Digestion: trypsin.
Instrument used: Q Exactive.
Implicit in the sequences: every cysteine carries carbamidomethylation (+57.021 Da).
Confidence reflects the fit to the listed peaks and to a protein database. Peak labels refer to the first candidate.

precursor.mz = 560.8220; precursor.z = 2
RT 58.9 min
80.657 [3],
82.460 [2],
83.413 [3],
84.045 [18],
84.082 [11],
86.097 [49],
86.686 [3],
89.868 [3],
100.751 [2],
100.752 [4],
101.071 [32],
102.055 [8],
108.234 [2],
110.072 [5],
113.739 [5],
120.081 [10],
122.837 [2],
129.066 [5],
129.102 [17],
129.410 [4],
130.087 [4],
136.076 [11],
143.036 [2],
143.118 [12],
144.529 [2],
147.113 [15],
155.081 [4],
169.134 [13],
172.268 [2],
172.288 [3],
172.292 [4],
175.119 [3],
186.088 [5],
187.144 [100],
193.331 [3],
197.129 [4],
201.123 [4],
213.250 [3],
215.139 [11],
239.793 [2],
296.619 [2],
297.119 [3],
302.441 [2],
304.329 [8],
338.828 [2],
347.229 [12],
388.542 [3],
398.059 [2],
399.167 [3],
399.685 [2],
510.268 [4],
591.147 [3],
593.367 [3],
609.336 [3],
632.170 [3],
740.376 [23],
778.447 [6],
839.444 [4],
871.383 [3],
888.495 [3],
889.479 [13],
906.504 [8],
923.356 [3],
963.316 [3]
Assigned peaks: y1 at 147.113, y3 at 347.229, y5 at 593.367, y7 at 778.447, y8 at 906.504, b2 at 215.139, y1-H2O at 129.102, y1-NH3 at 130.087, y8-H2O at 888.495, y8-NH3 at 889.479, b2-H2O at 197.129, b5-H2O at 510.268, a2 at 187.144, internal-QG at 186.088, internal-SL at 201.123, imm. Q-NH3 at 84.045, imm. K-NH3 at 84.082, imm. L/I at 86.097, imm. Q at 101.071, imm. F at 120.081
Peptide: TIQGQFVSLK
Assignment confidence: 0.99
Runners-up: none close
Mods: none | Calculated mass: 1119.6288 Da | Intensity explained: 64% | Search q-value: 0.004 | Stretches of unproven order: T1-I2, G4-Q5, F6-V7, S8-L9